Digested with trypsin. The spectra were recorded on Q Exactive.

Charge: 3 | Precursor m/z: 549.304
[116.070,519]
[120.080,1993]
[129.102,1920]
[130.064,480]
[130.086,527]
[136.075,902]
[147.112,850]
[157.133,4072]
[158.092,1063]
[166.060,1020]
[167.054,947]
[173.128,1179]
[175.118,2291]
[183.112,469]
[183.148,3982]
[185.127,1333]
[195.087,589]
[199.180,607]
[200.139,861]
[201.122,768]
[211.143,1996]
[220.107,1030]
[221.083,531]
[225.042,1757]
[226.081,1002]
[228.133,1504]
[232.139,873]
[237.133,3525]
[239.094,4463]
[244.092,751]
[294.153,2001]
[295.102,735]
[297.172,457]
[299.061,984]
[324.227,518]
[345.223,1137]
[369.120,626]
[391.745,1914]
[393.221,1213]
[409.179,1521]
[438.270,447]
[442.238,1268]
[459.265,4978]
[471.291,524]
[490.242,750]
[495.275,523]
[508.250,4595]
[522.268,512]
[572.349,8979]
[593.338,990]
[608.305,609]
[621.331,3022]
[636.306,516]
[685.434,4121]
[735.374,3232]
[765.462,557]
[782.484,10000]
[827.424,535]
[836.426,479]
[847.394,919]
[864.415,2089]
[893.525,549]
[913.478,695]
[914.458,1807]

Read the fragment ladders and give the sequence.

For the precursor at m/z 549.304 in charge state 3+, the neutral mass is 1644.890 Da.

y ladder (C-terminus first), start = water + proton (19.018):
y1 175.118: +156.100 = R
y2 232.139: +57.021 = G
y3 345.223: +113.084 = L/I
y4 459.265: +114.042 = N
y5 572.349: +113.084 = L/I
y6 685.434: +113.085 = L/I
y7 782.484: +97.050 = P
Remaining mass between the last y ion and MH+: 863.41 = residues not identified by this step

For the b series, read from the N-terminus and start from a proton (1.007):
b2 237.133: +236.126 = a gap that fits H + V (order open)
b3 294.153: +57.020 = G
b4 393.221: +99.068 = V
b5 508.250: +115.029 = D
b6 621.331: +113.081 = L/I
b7 735.374: +114.043 = N
b8 864.415: +129.041 = E

Result: (236.126 Da)GVDLNEPLLNLGR, incomplete where a mass is shown. Leu and Ile weigh the same, so both are written L.

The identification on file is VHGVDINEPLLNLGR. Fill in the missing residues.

236.126 Da is VH, whose residues add up to 236.127.
Its calculated mass is 1644.895 Da, and the precursor gives 1644.890.

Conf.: 0.99
Fragment assignments: 175.118 y1 | 232.139 y2 | 345.223 y3 | 459.265 y4 | 572.349 y5 | 685.434 y6 | 782.484 y7 | 391.745 y7++ | 237.133 b2 | 294.153 b3 | 393.221 b4 | 508.250 b5 | 621.331 b6 | 735.374 b7 | 864.415 b8 | 158.092 y1-NH3 | 442.238 y4-NH3 | 765.462 y7-NH3 | 490.242 b5-H2O | 847.394 b8-NH3 | 593.338 a6 | 836.426 a8 | 183.148 internal PL-CO | 195.087 internal HG | 200.139 internal IN-CO | 211.143 internal PL | 226.081 internal NE-H2O | 228.133 internal IN | 244.092 internal NE | 324.227 internal PLL | 409.179 internal HGVD | 438.270 internal PLLN